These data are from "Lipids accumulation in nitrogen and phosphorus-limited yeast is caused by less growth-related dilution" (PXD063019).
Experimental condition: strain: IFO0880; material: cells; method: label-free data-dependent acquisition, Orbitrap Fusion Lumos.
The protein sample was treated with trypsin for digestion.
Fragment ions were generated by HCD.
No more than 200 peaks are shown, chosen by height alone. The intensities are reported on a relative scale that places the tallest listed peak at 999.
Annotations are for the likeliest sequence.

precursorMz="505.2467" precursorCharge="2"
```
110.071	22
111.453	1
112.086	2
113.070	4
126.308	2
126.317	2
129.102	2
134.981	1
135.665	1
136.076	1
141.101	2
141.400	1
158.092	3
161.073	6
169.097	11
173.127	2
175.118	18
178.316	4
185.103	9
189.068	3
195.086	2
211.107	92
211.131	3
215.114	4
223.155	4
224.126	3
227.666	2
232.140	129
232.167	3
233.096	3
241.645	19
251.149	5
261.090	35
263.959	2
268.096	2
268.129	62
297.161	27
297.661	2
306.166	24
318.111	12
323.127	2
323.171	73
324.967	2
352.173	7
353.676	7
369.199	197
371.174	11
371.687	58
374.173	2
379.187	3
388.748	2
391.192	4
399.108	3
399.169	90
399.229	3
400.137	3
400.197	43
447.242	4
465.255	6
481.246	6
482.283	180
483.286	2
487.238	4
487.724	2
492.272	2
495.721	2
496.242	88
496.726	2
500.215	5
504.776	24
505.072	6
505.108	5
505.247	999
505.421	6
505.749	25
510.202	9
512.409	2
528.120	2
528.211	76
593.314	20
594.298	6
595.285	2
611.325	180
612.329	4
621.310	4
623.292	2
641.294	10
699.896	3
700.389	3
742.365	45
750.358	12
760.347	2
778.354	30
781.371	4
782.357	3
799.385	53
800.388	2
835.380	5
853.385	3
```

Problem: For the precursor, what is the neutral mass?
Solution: Neutral mass: 1008.479 Da; formula: (m/z − 1.00728) × 2.

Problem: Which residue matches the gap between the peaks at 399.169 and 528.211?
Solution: Measured gap 129.042 versus residue mass 129.043: a match to glutamate (E).

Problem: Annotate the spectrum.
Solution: 110.07 (Imm-H), 112.09 (Imm-R-NH3), 158.09 (y1-NH3+), 175.12 (y1+), 195.09 (int. HG), 215.11 (y2-NH3+), 223.16 (int. LH-CO), 232.14 (y2+), 241.65 (y4++), 251.15 (int. LH), 297.16 (y5-H2O++), 297.66 (y5-H2O++ isotope), 306.17 (y5++), 352.17 (y3-NH3+), 369.20 (y3+), 371.17 (a3+), 399.17 (b3+), 465.26 (y4-NH3+), 482.28 (y4+), 483.29 (y4+ isotope), 496.24 (precursor-H2O++), 500.22 (a4+), 505.25 (precursor++), 505.75 (precursor++ isotope), 510.20 (b4-H2O+), 528.21 (b4+), 593.31 (y5-H2O+), 594.30 (y5-NH3+), 611.33 (y5+), 612.33 (y5+ isotope), 641.29 (b5+), 750.36 (a6+), 760.35 (b6-H2O+), 778.35 (b6+), 835.38 (b7+)

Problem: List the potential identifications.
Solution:
  VC(nem)AELHGR (prob. 98%)

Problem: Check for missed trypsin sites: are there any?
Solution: No missed sites.

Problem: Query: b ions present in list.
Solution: b3, b4, b5, b6 and b7.

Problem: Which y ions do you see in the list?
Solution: y1, y2, y3, y4 and y5.

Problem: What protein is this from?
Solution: RHTO0S32e00254g1_1 (RHTO0S_32e00254g, A0A061BIA7, Rhodotorula toruloides), residues 715 to 722; number of other genes with the same peptide: 1.